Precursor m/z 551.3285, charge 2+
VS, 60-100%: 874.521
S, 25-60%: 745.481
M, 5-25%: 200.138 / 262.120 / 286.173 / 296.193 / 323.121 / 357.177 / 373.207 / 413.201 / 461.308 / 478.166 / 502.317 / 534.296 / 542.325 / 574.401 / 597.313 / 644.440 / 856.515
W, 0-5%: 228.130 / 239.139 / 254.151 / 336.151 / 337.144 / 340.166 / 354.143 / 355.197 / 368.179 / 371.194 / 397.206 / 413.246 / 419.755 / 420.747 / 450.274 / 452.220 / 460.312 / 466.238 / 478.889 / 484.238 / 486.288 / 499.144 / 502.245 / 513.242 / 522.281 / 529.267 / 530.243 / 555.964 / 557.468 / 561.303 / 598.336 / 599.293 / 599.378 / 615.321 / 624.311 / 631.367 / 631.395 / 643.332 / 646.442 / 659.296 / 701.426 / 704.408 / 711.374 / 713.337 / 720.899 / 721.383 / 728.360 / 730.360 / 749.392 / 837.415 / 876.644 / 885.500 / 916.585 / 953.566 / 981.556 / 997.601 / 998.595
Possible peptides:
* NIETALSLLK: very strong
Molecular formula: C49H88N12O16 | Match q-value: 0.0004 | From protein: Midasin (MDN1, Q12019) | Taxon: Saccharomyces cerevisiae | Residues whose order the peaks leave open: N1-I2, S7-K10
Ion assignments:
y8+ 874.52
y7+ 745.48
a2+ 200.14
b3+ 357.18
TALS internal 373.21
y8-H2O+ 856.52
y6+ 644.44
parent-H2O++ 542.33
b2+ 228.13
y4+ 460.31
b7-H2O+ 711.37
b5+ 529.27

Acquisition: This one is from Saccharomyces cerevisiae. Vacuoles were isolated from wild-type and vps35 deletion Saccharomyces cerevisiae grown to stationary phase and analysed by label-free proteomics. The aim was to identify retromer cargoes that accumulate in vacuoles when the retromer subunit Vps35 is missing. Sample conditions: strain: BY4741; material: isolated vacuoles; genotype: wild type; time: stationary phase. Peptides were generated by digestion with trypsin. Acquisition instrument: timsTOF Pro.